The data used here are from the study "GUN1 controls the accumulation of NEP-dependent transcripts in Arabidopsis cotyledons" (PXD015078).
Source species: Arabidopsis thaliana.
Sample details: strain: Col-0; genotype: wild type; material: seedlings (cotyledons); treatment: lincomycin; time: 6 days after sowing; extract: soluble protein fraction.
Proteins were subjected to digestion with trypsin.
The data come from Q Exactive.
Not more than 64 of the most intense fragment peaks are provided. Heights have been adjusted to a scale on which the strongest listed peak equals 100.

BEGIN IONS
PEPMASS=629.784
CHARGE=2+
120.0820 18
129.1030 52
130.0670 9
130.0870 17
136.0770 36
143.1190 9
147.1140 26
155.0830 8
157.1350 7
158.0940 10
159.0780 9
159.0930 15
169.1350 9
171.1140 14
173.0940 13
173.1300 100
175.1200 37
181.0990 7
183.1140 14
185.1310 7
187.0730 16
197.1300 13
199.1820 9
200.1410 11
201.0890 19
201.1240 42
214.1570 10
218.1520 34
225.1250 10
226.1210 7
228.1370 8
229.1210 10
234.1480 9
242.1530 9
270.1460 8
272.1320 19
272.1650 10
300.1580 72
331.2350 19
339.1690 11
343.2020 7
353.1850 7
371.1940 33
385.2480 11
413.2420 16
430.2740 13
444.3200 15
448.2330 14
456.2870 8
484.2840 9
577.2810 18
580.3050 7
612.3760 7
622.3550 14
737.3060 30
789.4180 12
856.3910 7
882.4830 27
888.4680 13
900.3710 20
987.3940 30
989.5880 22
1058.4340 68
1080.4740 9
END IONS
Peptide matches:
- SIASYC(+57.02)ESWR | 99%
Modifications: carbamidomethylation on C6 | Intensity explained: 38% | Backbone bonds with an ion: 7 of 9 | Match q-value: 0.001 | Residues whose order the peaks leave open: S1-I2, S8-W9
Peak identities: imm(Y) 136.08, y1-NH3 158.09, imm(W) 159.09, a2 173.13, y1 175.12, b2-H2O 183.11, b2 201.12, b3 272.17, y3 448.23, y4 577.28, y5 737.31, y6 900.37, y7 987.39, y8 1058.43